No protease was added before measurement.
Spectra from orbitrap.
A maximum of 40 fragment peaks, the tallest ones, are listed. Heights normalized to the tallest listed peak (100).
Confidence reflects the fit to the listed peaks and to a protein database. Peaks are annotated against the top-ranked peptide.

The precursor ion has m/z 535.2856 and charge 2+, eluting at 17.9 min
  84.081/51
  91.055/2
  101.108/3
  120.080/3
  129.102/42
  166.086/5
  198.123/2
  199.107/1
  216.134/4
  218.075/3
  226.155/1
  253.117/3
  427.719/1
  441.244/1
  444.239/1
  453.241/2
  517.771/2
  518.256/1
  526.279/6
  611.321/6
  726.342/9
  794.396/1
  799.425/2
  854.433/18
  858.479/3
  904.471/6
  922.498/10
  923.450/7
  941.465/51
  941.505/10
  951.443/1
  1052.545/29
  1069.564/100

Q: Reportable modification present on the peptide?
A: Modifications to report: none.

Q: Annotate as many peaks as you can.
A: [(84.081, "K-NH3 immonium"), (101.108, "a1"), (120.080, "F immonium"), (166.086, "y1"), (198.123, "b2-H2O"), (199.107, "b2-NH3"), (216.134, "b2"), (253.117, "y2"), (427.719, "y7++"), (441.244, "b4-H2O"), (526.279, "p-H2O++"), (726.342, "y6"), (854.433, "y7"), (923.450, "y8-H2O"), (941.465, "y8"), (1069.564, "p")]

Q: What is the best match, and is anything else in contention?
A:
#1 KSKDRTTSF - 99%